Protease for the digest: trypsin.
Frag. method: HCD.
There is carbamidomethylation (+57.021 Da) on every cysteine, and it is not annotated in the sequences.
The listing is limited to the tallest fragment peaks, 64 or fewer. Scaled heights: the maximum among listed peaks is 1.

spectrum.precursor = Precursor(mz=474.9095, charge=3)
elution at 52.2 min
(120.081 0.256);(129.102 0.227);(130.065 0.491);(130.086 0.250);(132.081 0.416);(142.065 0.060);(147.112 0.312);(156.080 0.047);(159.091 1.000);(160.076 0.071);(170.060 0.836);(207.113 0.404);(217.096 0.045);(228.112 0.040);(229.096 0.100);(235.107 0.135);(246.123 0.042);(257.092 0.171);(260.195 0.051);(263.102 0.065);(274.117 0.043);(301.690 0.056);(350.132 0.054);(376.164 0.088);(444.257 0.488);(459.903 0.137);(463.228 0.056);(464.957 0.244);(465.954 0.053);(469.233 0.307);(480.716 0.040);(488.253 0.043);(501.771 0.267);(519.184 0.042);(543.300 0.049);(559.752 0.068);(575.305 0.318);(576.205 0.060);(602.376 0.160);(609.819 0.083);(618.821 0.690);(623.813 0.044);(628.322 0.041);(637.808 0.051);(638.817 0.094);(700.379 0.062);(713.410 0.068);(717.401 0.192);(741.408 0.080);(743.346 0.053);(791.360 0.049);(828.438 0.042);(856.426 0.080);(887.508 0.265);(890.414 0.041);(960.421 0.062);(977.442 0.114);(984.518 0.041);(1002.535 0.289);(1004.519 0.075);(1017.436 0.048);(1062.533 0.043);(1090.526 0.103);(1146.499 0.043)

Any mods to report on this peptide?
No, nothing to report.

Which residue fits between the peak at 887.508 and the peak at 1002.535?
The step is 115.027; aspartate (D) has residue mass 115.027 and matches it.

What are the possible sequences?
1. WSFDGIDRWIK (firm, 99%)

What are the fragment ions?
{"159.091": "immonium W", "618.821": "y10^2", "444.257": "y7^2", "207.113": "int. SF-CO", "575.305": "y9^2", "147.112": "y1", "469.233": "parent-NH3^3", "1002.535": "y8", "501.771": "y8^2", "887.508": "y7", "120.081": "immonium F", "130.086": "y1-NH3", "129.102": "y1-H2O", "717.401": "y5", "602.376": "y4", "235.107": "int. SF", "977.442": "b8", "609.819": "y10-H2O^2", "263.102": "int. FD", "960.421": "b8-NH3", "700.379": "y5-NH3", "301.690": "y4^2", "350.132": "int. SFD", "260.195": "y2", "217.096": "int. SF-H2O", "1146.499": "b9-NH3", "274.117": "b2", "246.123": "a2", "984.518": "y8-H2O", "480.716": "b8-NH3^2"}